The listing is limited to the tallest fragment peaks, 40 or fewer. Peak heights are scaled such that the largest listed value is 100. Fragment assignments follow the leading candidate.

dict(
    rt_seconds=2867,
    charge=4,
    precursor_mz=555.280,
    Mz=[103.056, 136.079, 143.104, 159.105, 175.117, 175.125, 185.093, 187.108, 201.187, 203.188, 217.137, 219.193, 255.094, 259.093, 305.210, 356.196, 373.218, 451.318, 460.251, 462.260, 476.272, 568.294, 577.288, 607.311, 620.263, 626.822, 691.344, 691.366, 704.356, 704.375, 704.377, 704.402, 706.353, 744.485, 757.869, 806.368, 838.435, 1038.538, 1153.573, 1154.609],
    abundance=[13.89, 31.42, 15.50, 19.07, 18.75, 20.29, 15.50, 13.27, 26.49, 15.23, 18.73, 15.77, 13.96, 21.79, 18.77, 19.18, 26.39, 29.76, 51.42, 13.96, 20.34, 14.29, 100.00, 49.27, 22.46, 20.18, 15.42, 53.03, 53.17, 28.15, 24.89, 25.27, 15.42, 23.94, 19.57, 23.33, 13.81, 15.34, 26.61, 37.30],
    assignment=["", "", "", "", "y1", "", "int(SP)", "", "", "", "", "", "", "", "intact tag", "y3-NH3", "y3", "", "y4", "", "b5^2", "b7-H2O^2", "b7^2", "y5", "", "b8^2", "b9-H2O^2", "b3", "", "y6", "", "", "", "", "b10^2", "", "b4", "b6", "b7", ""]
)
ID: (itraq8)-RDDFLSDVFDPFSPTR
Probability: 99%
Next best: none close
Modifications: an iTRAQ 8-plex tag on the N-terminus
Elemental formula: C93[13C]7H148N25[15N]O31
Calculated mass: 2217.1009 Da
Matched intensity: 52%
Backbone bonds with an ion: 11 of 15
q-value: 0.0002

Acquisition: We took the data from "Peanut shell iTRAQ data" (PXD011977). Sample organism: Arachis hypogaea. Conditions of this sample: run type: fraction series; material: shell; extract: high-pH reversed-phase peptide fraction; itraq channels: mixed treatment conditions. For digestion, trypsin was used. Spectrometer: TripleTOF 5600.